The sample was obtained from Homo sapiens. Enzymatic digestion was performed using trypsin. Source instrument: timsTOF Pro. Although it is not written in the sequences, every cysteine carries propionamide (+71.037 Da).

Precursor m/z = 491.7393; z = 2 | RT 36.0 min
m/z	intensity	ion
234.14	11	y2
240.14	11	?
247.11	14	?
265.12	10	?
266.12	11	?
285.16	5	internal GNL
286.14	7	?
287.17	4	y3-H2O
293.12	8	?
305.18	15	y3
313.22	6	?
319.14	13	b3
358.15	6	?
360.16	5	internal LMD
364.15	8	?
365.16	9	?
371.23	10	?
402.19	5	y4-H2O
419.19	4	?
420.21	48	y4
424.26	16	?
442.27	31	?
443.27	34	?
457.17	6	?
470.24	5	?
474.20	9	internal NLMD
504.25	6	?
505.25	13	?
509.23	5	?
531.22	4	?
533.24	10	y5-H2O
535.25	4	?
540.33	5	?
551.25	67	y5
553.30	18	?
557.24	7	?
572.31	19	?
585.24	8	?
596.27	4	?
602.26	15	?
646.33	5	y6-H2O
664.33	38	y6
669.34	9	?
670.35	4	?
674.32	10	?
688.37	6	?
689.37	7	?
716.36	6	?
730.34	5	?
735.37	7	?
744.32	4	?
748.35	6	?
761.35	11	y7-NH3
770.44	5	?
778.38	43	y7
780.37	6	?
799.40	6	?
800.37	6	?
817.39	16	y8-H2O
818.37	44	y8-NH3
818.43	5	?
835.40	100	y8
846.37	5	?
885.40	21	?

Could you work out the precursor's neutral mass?
981.464 Da; that is (m/z − 1.00728) times 2.

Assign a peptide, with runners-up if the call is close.
FGNLMDASK - 0.99

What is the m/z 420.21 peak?
m/z 420.21 is due to y4, that is, the last 4 residues (DASK), charge 1+.

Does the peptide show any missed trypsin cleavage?
No, none.

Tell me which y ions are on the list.
y2, y3, y4, y5, y6, y7 and y8.